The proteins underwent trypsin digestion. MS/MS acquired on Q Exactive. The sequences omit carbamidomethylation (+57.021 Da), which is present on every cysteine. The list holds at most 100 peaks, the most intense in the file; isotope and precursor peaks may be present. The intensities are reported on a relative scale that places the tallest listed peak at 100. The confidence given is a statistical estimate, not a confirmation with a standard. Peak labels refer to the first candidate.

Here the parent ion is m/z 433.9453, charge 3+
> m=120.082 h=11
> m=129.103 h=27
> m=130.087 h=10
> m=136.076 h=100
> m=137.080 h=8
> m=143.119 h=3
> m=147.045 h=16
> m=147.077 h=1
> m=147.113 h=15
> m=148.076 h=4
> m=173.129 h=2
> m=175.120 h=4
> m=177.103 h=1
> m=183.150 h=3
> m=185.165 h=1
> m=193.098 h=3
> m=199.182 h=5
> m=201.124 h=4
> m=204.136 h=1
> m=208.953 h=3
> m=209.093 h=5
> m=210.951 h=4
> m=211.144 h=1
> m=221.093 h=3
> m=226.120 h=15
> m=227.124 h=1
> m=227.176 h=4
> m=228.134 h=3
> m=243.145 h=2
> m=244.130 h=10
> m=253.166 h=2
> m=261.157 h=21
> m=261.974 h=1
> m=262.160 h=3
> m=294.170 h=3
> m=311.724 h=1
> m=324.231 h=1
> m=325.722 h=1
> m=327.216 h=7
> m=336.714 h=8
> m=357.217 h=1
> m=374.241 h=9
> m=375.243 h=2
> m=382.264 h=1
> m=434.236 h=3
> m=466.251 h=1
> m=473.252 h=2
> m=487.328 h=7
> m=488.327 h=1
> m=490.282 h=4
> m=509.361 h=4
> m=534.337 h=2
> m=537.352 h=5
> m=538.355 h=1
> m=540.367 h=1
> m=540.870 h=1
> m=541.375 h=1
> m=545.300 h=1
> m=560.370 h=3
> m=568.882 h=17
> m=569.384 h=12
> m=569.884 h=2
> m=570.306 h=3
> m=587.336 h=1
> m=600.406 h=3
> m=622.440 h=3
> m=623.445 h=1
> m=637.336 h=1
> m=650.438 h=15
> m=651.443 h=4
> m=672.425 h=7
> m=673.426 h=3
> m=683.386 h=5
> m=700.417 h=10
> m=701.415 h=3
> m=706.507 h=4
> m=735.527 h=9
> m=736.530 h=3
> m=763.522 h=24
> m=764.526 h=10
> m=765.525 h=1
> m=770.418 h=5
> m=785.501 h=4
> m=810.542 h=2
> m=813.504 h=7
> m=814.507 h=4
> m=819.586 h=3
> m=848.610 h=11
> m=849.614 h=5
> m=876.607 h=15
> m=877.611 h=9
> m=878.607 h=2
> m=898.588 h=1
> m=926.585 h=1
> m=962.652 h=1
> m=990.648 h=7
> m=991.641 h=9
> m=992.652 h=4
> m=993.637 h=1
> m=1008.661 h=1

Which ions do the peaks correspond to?
129.103 (y1-H2O) | 130.087 (y1-NH3) | 136.076 (imm Y) | 137.080 (imm Y iso1) | 147.113 (y1) | 183.150 (internal PI-CO) | 193.098 (a2) | 199.182 (internal IL-CO) | 211.144 (internal PI) | 221.093 (b2) | 227.176 (internal IL) | 228.134 (internal LN) | 243.145 (y2-H2O) | 244.130 (y2-NH3) | 261.157 (y2) | 262.160 (y2 iso1) | 294.170 (b5²⁺) | 324.231 (internal PIL) | 327.216 (internal GLR) | 357.217 (y3-NH3) | 374.241 (y3) | 375.243 (y3 iso1) | 473.252 (b4-NH3) | 487.328 (y4) | 488.327 (y4 iso1) | 490.282 (b4) | 540.367 (y9²⁺) | 540.870 (y9²⁺ iso1) | 541.375 (y9²⁺ iso2) | 560.370 (y10-NH3²⁺) | 568.882 (y10²⁺) | 569.384 (y10²⁺ iso1) | 569.884 (y10²⁺ iso2) | 570.306 (b5-NH3) | 587.336 (b5) | 600.406 (y5) | 672.425 (a6) | 673.426 (a6 iso1) | 683.386 (b6-NH3) | 700.417 (b6) | 701.415 (b6 iso1) | 785.501 (a7) | 810.542 (y7) | 813.504 (b7) | 814.507 (b7 iso1) | 898.588 (a8) | 926.585 (b8)

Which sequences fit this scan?
YGLRPILLLNK
ID confidence: very strong